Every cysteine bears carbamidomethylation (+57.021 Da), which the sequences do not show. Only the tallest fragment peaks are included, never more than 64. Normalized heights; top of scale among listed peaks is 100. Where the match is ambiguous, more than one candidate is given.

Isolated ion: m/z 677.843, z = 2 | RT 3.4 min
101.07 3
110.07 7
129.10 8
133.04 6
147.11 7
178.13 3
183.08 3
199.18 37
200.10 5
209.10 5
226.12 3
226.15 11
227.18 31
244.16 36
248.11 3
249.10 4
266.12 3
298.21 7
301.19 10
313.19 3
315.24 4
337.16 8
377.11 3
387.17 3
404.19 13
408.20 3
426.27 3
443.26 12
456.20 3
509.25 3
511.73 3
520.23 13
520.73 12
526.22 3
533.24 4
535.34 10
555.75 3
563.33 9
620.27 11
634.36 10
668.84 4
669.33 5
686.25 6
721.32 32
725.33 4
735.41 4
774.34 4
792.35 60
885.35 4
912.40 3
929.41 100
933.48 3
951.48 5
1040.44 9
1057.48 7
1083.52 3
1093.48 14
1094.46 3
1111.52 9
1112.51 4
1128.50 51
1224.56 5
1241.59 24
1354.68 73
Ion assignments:
101.07: immonium Q
110.07: immonium H
129.10: y1-H2O
133.04: immonium C(cam)
147.11: y1
199.18: a2
200.10: internal-AQ
209.10: internal-HA
226.15: y2-H2O
227.18: b2
244.16: y2
266.12: internal-QH
298.21: b3
337.16: internal-AQH
377.11: internal-SEC
387.17: y3-NH3
404.19: y3
408.20: internal-AQHA
426.27: b4
456.20: y8-H2O^2
520.23: y9-H2O^2
520.73: y9-NH3^2
533.24: y4
535.34: a5
555.75: y10-H2O^2
563.33: b5
620.27: y5
634.36: b6
668.84: precursor-H2O^2
669.33: precursor-NH3^2
721.32: y6
735.41: b7
774.34: y7-H2O
792.35: y7
929.41: y8
933.48: b9-H2O
951.48: b9
1040.44: y9-NH3
1057.48: y9
1083.52: a10
1111.52: b10
1128.50: y10
1224.56: y11-NH3
1241.59: y11
1354.68: precursor
Interpretation: LLAQHATSECPK
Probability: 0.99
Next best: none
Chemical formula: C57H95N17O19S; Matched intensity: 88%; Bond coverage: 11 of 11; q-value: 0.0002; Precursor neutral mass: 1353.671 Da; Residues the ladder does not order: none

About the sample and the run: The sample: material: cells. Digestion enzyme: trypsin. Note that the instrument was Orbitrap Fusion Lumos.